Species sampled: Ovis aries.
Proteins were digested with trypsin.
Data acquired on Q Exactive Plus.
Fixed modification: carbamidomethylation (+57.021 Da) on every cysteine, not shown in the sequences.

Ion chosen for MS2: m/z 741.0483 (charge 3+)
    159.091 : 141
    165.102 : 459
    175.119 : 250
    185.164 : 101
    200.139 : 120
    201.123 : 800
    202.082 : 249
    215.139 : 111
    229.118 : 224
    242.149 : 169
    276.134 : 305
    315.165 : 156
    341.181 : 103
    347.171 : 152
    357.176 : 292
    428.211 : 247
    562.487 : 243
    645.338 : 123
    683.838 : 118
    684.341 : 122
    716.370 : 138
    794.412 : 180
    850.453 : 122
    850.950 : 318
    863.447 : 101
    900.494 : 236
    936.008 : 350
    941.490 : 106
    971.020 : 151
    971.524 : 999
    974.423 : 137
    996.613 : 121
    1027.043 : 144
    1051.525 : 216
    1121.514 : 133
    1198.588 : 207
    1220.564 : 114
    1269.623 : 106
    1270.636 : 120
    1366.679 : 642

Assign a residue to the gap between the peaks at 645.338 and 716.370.
The interval measures 71.032 and matches alanine (A), residue mass 71.037.

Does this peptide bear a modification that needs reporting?
Nope.

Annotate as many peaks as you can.
645.34 = y5, 716.37 = y6 +A, 863.45 = y7 +F, 1051.53 = y9 +ST, 1198.59 = y10 +F, 1269.62 = y11 +A, 1366.68 = y12 +P, 683.84 = y12^2+, 229.12 = b2 +DI, 357.18 = b3 +Q, 428.21 = b4 +A, 201.12 = a2, 315.17 = int(LSN), 684.34 = y12^2+ M+1, 1270.64 = y11 M+1

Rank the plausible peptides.
1. DIQALSNLPAFSTFAHDFVK (confidence 99%)